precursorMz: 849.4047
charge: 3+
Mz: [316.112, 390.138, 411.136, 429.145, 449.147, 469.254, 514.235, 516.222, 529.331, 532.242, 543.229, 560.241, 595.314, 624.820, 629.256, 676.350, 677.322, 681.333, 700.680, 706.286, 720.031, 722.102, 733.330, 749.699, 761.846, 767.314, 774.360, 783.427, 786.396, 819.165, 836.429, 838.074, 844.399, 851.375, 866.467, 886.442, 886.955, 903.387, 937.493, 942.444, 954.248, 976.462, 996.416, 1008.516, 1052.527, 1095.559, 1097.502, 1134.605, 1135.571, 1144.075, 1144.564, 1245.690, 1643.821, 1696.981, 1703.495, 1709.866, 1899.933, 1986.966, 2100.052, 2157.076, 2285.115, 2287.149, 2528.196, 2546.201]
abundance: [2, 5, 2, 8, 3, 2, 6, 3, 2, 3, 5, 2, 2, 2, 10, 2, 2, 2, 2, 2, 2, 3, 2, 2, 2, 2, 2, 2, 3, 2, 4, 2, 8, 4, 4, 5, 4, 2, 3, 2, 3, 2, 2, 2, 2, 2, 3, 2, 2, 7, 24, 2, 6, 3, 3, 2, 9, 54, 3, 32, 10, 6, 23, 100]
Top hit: EMEGLSQQYEEK[+86.0368]AAAYDKLEK
P(correct): 85%
Elemental formula: C110H172N26O41S
Monoisotopic mass: 2545.1894 Da
Error: +1.1 ppm
Cleavages seen: 8 of 20
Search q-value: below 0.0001
From protein: Myosin-11 (Myh11, O08638)
Protein's organism: Mus musculus
Measured neutral mass: 2545.192 Da
Ion assignments: 390.138 is b3 | 429.145 is b4-H2O | 469.254 is y8 2+ | 532.242 is a5 | 560.241 is b5 | 629.256 is b6-H2O | 866.467 is y7 | 886.442 is y14 2+ | 903.387 is b8 | 937.493 is y8 | 1643.821 is y13 | 1899.933 is y15 | 1986.966 is y16 | 2100.052 is y17 | 2157.076 is y18 | 2546.201 is prec

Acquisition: Species sampled: Mus musculus. Protein cleavage by trypsin. Instrument = timsTOF Pro. Where isotope peaks gave a fragment's charge, it was converted to its singly charged m/z.